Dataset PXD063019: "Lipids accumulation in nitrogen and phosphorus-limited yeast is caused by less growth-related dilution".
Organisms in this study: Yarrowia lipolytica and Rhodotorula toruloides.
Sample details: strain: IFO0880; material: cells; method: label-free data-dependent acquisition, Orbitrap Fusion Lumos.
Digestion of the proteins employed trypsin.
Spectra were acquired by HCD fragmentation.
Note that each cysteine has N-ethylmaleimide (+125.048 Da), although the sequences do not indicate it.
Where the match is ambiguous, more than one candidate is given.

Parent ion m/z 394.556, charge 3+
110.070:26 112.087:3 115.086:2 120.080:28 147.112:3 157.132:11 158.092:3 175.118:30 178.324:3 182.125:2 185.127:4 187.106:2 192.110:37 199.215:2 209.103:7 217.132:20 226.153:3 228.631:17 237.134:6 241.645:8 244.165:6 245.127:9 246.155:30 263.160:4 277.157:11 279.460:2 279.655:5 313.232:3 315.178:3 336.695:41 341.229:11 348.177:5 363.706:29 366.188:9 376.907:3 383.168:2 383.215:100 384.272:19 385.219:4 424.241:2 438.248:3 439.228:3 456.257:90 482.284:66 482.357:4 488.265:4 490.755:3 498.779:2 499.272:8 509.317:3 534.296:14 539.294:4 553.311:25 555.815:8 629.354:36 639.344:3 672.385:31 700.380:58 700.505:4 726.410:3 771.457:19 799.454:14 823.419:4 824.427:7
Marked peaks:
y3	383.215
b4	456.257
y4	482.284
b6	700.380
y3^2+	192.110
y5	629.354
a6	672.385
y1	175.118
y2	246.155
y6^2+	363.706
imm F	120.080
imm H	110.070
b5	553.311
int(PF-CO)	217.132
b4^2+	228.631
b7	799.454
b5^2+	277.157
a2	157.132
b3	341.229
int(PF)	245.127
y3-NH3	366.188
y8^2+	499.272
y9^2+	555.815
y4^2+	241.645
int(HA)	209.103
int(VH)	237.134
y7-H2O	823.419
b2	185.127
int(LRD)	385.219
b4-H2O	438.248
y6	726.410
b4-NH3	439.228
y8-NH3^2+	490.755
y1-NH3	158.092
a3	313.232
y5^2+	315.178
imm R-NH3	112.087
Putative peptide: ALRDPFVHAR
Confidence in the match: very high, 99%
Modified residues: none
Calculated monoisotopic mass: 1180.6465 Da
Matched intensity: 82%
Measured neutral mass: 1180.646 Da